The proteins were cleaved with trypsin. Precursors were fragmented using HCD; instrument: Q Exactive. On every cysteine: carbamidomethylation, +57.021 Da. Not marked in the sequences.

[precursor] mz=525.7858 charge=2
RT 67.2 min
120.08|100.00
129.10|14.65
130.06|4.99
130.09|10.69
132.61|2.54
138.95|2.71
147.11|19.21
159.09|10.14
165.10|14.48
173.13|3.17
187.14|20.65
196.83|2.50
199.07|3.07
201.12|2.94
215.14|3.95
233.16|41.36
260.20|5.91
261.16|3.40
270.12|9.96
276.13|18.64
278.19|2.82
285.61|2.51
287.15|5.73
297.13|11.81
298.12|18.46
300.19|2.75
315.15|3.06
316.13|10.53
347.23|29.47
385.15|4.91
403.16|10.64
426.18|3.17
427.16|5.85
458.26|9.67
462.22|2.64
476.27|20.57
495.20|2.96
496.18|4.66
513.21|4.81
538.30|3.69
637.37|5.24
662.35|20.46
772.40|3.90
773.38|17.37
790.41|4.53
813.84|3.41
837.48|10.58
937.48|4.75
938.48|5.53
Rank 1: IFQWESLK
Estimated probability: 99%
Molecular formula: C51H75N11O13
Monoisotopic mass: 1049.5546 Da
Error: +2.3 ppm
Share of listed intensity explained: 75%
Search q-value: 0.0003
Residues the ladder does not order: none
Peak identities:
120.08 → imm. F
129.10 → y1-H2O
130.09 → y1-NH3
147.11 → y1
159.09 → imm. W
173.13 → internal SL-CO
201.12 → internal SL
233.16 → a2
260.20 → y2
261.16 → b2
276.13 → internal FQ
287.15 → internal QW-CO
298.12 → internal WE-H2O
315.15 → internal QW
316.13 → internal WE
347.23 → y3
385.15 → internal WES-H2O
403.16 → internal WES
458.26 → y4-H2O
476.27 → y4
662.35 → y5
772.40 → y6-H2O
773.38 → y6-NH3
790.41 → y6
937.48 → y7
938.48 → y7 isotope